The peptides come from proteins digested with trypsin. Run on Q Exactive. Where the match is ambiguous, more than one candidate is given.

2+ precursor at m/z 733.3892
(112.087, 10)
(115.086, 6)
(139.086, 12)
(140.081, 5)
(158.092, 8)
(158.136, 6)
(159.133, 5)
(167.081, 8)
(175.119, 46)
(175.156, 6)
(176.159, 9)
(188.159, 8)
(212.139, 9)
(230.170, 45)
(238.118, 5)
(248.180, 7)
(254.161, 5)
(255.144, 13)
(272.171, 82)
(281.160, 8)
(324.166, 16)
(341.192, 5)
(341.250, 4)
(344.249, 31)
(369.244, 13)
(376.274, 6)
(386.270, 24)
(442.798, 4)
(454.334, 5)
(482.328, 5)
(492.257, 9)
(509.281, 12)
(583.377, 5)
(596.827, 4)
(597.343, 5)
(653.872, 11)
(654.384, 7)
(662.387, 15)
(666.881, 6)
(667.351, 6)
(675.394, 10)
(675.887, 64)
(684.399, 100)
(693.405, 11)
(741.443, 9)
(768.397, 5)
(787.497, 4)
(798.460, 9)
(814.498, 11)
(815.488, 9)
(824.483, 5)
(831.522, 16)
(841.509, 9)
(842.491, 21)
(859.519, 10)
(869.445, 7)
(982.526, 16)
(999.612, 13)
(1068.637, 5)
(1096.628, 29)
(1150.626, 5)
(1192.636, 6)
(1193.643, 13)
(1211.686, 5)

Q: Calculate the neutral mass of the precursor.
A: 1464.764 Da, obtained as 2 × (m/z − 1.00728).

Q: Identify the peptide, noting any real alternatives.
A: (tmt)-RLTTGTPAS(ph)PR [0.99]

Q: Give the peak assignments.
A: 684.399 prec-H3PO4^2+, 272.171 y2, 175.119 y1, 230.170 cleaved tag, 1096.628 b9-H3PO4, 386.270 b1, 842.491 b6-NH3, 831.522 a6, 982.526 y10-H3PO4, 255.144 y2-NH3, 509.281 y5-H3PO4, 859.519 b6, 112.087 imm R-NH3, 741.443 b5-NH3, 841.509 b6-H2O, 158.092 y1-NH3, 869.445 y9-H3PO4, 667.351 y7-H3PO4, 583.377 b3-NH3, 482.328 b2-NH3, 254.161 y2-H2O, 768.397 y8-H3PO4, 597.343 b10-H3PO4^2+, 341.192 y3-H3PO4

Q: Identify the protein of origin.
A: GAS2-like protein 1 (GAS2L1, Q99501), residues 386 to 396.